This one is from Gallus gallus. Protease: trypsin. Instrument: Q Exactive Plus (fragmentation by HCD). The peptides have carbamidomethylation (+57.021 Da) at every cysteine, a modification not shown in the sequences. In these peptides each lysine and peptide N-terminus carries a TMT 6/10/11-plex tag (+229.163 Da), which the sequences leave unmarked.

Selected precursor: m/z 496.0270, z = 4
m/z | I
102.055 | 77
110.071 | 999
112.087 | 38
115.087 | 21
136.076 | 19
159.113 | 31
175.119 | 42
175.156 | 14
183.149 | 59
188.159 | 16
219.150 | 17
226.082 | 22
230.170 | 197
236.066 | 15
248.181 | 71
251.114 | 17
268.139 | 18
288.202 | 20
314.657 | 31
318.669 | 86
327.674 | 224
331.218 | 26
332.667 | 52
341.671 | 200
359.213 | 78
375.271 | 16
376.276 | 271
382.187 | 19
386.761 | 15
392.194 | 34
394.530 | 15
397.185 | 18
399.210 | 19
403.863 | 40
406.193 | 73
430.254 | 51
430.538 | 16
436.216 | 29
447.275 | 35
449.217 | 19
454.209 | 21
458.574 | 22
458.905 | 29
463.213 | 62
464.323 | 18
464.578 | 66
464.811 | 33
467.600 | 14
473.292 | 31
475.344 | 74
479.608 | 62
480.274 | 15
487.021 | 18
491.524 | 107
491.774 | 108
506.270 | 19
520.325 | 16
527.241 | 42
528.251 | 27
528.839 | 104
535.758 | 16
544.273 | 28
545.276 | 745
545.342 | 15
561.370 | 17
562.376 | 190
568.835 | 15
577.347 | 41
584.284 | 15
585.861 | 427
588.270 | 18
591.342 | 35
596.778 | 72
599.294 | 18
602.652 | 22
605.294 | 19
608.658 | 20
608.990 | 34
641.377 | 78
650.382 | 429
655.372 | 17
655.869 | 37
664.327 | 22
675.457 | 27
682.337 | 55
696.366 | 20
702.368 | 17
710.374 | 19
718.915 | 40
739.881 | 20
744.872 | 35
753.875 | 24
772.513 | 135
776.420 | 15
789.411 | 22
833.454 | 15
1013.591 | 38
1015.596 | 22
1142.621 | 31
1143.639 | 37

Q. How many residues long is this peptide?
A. 13 residues long.

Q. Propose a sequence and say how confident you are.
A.
1) EADHENQRPISVK (confidence 99%)

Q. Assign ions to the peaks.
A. immonium E = 102.06, immonium H = 110.07, immonium R-NH3 = 112.09, tag ion = 230.17, a1+ = 331.22, b4-H2O++ = 332.67, b4++ = 341.67, b1+ = 359.21, y1+ = 376.28, y5++ = 386.76, b5-H2O++ = 397.19, int(NQR) = 399.21, b8+++ = 403.86, b5++ = 406.19, b2+ = 430.25, b9+++ = 436.22, b6-H2O++ = 454.21, b6++ = 463.21, y6++ = 464.81, y2+ = 475.34, y10+++ = 479.61, precursor-H2O++++ = 491.52, precursor-NH3++++ = 491.77, y7-NH3++ = 520.33, b7++ = 527.24, int(ENQR) = 528.25, y7++ = 528.84, b3+ = 545.28, y3+ = 562.38, y8-NH3++ = 577.35, y8++ = 585.86, b8-NH3++ = 596.78, b8++ = 605.29, y9-H2O++ = 641.38, y9++ = 650.38, b4-H2O+ = 664.33, y4+ = 675.46, b4+ = 682.34, y10++ = 718.92, b11-H2O++ = 744.87, b11++ = 753.88, y5+ = 772.51, y11++ = 776.42

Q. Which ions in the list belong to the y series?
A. y1, y2, y3, y4, y5, y6, y7, y8, y9, y10 and y11.

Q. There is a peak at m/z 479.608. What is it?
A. That's y10+++ at m/z 479.608, in other words the last 10 residues (HENQRPISVK), charge 3+.